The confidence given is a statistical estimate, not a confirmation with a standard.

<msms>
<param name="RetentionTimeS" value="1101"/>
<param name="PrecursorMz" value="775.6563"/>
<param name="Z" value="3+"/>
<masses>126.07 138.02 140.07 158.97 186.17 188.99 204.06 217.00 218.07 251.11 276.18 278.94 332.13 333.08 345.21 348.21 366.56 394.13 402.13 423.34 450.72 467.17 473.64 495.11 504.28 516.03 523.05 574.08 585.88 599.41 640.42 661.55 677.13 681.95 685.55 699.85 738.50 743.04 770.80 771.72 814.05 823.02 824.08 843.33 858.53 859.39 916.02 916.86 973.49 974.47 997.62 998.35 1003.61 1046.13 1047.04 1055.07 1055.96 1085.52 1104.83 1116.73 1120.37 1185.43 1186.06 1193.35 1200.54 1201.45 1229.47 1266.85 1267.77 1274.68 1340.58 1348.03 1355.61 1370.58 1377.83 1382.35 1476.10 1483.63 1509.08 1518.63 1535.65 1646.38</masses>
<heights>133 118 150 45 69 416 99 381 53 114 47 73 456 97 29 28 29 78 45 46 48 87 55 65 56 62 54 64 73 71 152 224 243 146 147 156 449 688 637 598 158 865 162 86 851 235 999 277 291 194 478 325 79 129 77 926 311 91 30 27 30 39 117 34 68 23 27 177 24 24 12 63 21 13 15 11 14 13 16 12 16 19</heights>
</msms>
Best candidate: SEDYDAGGSQDDEGSHDRGISK
Assignment confidence: 90%
Other candidates: none in contention
Precursor error: +2.0 ppm; Explained intensity: 47%; Bonds covered: 9 of 21; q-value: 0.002; Neutral mass: 2323.947 Da; Order not shown by the fragments: S1-E2, G8-D11, G14-K22
Explained peaks: 188.99 -> a2, 217.00 -> b2, 332.13 -> b3, 467.17 -> a4, 495.11 -> b4, 685.55 -> b13^2, 738.50 -> b7, 814.05 -> y16-H2O^2, 823.02 -> y16^2, 858.53 -> y17^2, 916.02 -> y18^2, 997.62 -> y19^2, 1046.13 -> y20-H2O^2 or b20^2, 1055.07 -> y20^2, 1085.52 -> y10, 1200.54 -> y11, 1201.45 -> y11 iso1

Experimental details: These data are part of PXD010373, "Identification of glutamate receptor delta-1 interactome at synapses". Source organism: Mus musculus. Sample conditions: strain: Swiss; material: brain synaptic membrane fraction; time: postnatal day 15; extract: immunoprecipitation, on-bead tryptic digest. Enzymatic digestion was performed using trypsin. Measured on Orbitrap Fusion Lumos (HCD). Fragment tolerance: 0.5 m/z.